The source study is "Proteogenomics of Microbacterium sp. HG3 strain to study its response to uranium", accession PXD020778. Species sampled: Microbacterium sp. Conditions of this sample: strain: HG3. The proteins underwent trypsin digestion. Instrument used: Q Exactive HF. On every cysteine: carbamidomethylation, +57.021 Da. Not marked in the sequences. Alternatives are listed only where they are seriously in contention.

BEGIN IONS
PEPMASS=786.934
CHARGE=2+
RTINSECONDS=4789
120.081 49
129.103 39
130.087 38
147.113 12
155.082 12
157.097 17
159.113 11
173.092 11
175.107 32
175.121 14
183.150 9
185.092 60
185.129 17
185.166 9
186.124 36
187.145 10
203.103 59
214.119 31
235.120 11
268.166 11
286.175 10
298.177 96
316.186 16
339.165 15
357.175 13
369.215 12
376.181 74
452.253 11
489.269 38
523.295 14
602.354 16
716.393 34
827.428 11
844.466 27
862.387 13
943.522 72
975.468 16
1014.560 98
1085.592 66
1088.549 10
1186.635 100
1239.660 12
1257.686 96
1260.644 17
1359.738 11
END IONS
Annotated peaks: 147.113 -> y(1) | 376.181 -> y(4) | 489.269 -> y(5) | 602.354 -> y(6) | 716.393 -> y(7) | 844.466 -> y(8) | 943.522 -> y(9) | 1014.560 -> y(10) | 1085.592 -> y(11) | 1186.635 -> y(12) | 1257.686 -> y(13) | 203.103 -> b(2) | 316.186 -> b(3) | 129.103 -> y(1)-H2O | 130.087 -> y(1)-NH3 | 827.428 -> y(8)-NH3 | 1239.660 -> y(13)-H2O | 185.092 -> b(2)-H2O | 298.177 -> b(3)-H2O | 369.215 -> b(4)-H2O | 175.107 -> a(2) | 155.082 -> internal AT-H2O | 173.092 -> internal AT | 185.129 -> internal IA | 268.166 -> internal TIA-H2O | 286.175 -> internal TIA
Candidate peptides: {"TTIATAAVQNLLGGDK": "99%"}
Modified residues: none | Calculated monoisotopic mass: 1571.8519 Da | Matched intensity: 77% | Cleavages seen: 12 of 15 | Order taken from the database: G13-D15